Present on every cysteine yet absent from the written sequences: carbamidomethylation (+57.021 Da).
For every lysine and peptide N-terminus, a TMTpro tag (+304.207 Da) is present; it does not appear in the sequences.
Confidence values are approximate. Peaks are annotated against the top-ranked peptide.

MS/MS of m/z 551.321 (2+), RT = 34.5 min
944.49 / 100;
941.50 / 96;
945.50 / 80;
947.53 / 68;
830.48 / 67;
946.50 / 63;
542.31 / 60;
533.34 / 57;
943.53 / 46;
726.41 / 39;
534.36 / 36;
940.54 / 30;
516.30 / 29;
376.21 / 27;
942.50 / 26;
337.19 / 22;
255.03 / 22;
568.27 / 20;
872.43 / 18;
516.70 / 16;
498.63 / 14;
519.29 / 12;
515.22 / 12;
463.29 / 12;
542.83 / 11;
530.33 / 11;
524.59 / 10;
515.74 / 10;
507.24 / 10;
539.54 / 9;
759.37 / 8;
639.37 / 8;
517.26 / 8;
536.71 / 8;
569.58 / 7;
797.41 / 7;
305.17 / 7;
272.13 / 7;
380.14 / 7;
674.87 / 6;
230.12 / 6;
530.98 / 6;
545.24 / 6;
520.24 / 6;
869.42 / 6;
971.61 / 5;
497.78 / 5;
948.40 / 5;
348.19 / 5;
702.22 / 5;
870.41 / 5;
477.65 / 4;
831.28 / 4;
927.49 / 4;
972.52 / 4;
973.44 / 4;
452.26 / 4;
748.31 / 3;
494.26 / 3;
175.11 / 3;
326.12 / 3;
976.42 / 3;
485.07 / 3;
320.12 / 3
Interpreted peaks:
mz,ion
175.11,y1 +R
272.13,y2 +P
568.27,y6
639.37,y7 +A
726.41,y8 +S
376.21,b1 +A
463.29,b2 +S
759.37,b6
830.48,b7 +A
927.49,b8 +P
326.12,y3-NH3
516.30,b3-H2O
348.19,a1
542.31,precursor-H2O²⁺
831.28,b7 iso1
Peptide call: ASAPAGAPR
Reliability: 0.99
Modified residues: only the fixed ones | Chemical formula: C41[13C]7H81N13[15N]2O14 | Monoisotopic mass: 1100.6263 Da | Intensity explained: 24% | Bond coverage: 6 of 8 | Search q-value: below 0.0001 | Protein match: Ribonuclease E (KY5_2715c, A0A291Q8D8) | Taxon: Streptomyces formicae

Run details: Source organism: Streptomyces formicae. Sample details: material: whole-cell biomass; medium: SFM agar; time: 5 days growth. The proteins were cleaved with trypsin. Measured on Orbitrap Eclipse (CID). Fragment masses are of low resolution, good to about 0.5 m/z.